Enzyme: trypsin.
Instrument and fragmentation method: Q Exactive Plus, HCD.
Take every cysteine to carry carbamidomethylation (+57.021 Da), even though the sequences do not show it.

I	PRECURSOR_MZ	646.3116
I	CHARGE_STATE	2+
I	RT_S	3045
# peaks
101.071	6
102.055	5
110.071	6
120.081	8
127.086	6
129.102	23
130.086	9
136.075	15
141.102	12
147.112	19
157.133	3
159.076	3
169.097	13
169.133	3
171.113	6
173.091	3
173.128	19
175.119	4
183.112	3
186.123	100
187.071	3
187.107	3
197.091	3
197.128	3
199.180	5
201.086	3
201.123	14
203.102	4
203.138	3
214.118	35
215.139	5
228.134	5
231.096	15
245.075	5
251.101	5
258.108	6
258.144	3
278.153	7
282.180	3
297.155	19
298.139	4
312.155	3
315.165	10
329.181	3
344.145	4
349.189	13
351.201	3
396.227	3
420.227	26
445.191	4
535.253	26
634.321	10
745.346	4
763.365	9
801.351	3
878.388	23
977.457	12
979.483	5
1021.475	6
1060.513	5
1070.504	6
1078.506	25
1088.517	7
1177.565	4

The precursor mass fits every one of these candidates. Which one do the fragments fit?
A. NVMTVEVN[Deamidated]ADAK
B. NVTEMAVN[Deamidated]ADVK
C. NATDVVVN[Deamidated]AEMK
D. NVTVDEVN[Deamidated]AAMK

D
Series b and y, matched ions: 4 for A, 7 for B, 3 for C and 13 for D.

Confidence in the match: 99%
Fragment annotation: 102.055 -> imm. E, 129.102 -> y1-H2O, 130.086 -> y1-NH3, 147.112 -> y1, 159.076 -> internal N[Deamidated]A-CO, 173.128 -> internal VT-CO, 183.112 -> internal VT-H2O, 186.123 -> a2, 187.071 -> internal N[Deamidated]A, 197.091 -> b2-NH3, 201.123 -> internal VT, 214.118 -> b2, 245.075 -> internal DE, 258.108 -> internal N[Deamidated]AA, 278.153 -> y2, 297.155 -> b3-H2O, 298.139 -> b3-NH3, 315.165 -> b3, 344.145 -> internal VDE, 349.189 -> y3, 396.227 -> b4-H2O, 420.227 -> y4, 445.191 -> internal TVDE, 535.253 -> y5, 634.321 -> y6, 745.346 -> y7-H2O, 763.365 -> y7, 878.388 -> y8, 977.457 -> y9, 1078.506 -> y10, 1177.565 -> y11